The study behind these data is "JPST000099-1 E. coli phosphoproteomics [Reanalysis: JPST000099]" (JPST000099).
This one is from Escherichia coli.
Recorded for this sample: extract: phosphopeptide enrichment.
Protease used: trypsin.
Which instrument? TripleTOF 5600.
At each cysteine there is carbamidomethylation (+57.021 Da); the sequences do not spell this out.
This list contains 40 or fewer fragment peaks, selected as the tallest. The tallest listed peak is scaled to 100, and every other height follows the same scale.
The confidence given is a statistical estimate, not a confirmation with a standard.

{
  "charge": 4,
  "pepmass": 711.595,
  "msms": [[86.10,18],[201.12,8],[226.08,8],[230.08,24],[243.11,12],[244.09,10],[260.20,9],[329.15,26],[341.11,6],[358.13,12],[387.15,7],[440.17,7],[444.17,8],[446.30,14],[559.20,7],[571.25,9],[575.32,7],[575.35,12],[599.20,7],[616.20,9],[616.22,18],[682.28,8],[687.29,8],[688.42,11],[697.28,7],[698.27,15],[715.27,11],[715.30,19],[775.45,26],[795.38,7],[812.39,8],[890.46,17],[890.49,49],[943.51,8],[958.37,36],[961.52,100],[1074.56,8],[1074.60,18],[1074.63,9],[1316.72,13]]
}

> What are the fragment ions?
86.10	immonium L/I
201.12	int SL
230.08	b2
243.11	int QN
244.09	int QD
260.20	y2
329.15	b3
358.13	int QND
387.15	int VDDG
444.17	b4
446.30	y4
559.20	b5
575.35	y5
599.20	b6-NH3
616.22	b6
687.29	a7
688.42	y6
697.28	b7-H2O
698.27	b7-NH3
715.30	b7
775.45	y7
890.49	y8
943.51	y17 2+
958.37	b9
961.52	y9
1074.60	y10
1316.72	y12

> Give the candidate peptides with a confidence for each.
  NDVDDGVQDIQNDVNQLADSLESVLK [99%]

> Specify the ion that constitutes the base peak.
The ion y9 gives the peak at m/z 961.52; it corresponds to the last 9 residues (ADSLESVLK), charge 1+.